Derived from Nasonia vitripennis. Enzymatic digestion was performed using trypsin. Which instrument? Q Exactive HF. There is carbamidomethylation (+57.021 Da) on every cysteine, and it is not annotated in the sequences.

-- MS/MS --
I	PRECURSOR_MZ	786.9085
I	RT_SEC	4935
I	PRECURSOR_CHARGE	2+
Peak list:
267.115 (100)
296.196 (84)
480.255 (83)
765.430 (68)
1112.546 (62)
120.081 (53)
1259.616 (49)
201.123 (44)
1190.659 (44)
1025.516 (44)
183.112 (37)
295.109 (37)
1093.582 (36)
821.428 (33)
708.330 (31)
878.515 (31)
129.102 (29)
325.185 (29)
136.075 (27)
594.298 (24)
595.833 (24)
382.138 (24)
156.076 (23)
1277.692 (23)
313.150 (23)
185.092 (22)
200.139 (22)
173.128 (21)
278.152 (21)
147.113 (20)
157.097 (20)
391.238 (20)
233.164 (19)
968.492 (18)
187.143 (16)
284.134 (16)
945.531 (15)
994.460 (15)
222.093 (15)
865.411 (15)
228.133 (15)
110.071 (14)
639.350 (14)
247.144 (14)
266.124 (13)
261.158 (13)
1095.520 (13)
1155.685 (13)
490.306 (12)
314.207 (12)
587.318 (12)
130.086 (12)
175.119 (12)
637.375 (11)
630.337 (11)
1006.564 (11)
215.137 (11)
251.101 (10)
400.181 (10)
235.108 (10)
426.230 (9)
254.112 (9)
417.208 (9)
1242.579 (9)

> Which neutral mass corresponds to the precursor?
1571.802 Da = 2 × (m/z − 1.00728).

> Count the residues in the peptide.
It has 14 residues.

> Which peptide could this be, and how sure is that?
1) VTIFSGFLNNPVQH [very high, 99%]

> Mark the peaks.
156.076  y1
284.134  y2
480.255  y4
594.298  y5
821.428  y7
968.492  y8
1025.516  y9
1112.546  y10
1259.616  y11
201.123  b2
314.207  b3
266.124  y2-H2O
1095.520  y10-NH3
1242.579  y11-NH3
183.112  b2-H2O
296.196  b3-H2O
587.318  b6-H2O
173.128  a2
187.143  internal-TI-CO
200.139  internal-LN-CO
215.137  internal-TI
228.133  internal-LN
233.164  internal-IF-CO
235.108  internal-FS
261.158  internal-IF
325.185  internal-PVQ
110.071  imm H
120.081  imm F

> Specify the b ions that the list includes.
b2 and b3.